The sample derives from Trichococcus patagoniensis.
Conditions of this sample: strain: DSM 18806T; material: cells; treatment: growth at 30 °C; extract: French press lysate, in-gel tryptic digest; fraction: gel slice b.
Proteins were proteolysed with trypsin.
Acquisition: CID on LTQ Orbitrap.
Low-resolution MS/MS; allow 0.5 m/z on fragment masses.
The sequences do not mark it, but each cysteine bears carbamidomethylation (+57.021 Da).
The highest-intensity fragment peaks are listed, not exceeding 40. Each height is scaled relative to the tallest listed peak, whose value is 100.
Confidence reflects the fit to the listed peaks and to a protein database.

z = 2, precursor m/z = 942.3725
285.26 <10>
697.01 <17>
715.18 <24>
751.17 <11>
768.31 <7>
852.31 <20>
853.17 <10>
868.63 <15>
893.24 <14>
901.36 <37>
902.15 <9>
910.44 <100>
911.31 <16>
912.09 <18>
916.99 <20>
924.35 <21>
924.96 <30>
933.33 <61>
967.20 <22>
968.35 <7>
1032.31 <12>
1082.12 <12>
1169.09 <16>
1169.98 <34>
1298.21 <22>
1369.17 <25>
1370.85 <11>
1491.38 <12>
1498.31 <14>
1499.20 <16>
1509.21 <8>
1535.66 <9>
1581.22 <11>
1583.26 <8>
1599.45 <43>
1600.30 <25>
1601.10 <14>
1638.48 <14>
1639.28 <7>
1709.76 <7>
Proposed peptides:
1) FHTEAESDDTM(+15.99)NDEAR 0.99
Chemical formula: C74H110N22O34S
Theoretical neutral mass: 1882.7276 Da
Share of listed intensity explained: 55%
Order taken from the database: M11-D13, A15-R16
Annotated peaks:
- p-H2O^2, 933.33
- y14, 1599.45
- y14 13C, 1600.30
- y12, 1369.17
- b6, 715.18
- y8, 967.20
- y11, 1298.21
- b8, 916.99
- y7, 852.31
- b6-H2O, 697.01
- y13 13C, 1499.20
- y10, 1169.09
- y15^2, 868.63
- b14, 1638.48
- y13, 1498.31
- y9, 1082.12
- b9, 1032.31
- b13-H2O, 1491.38
- y6, 751.17
- y14-H2O, 1581.22
- y7 13C, 853.17
- b13, 1509.21
- y8 13C, 968.35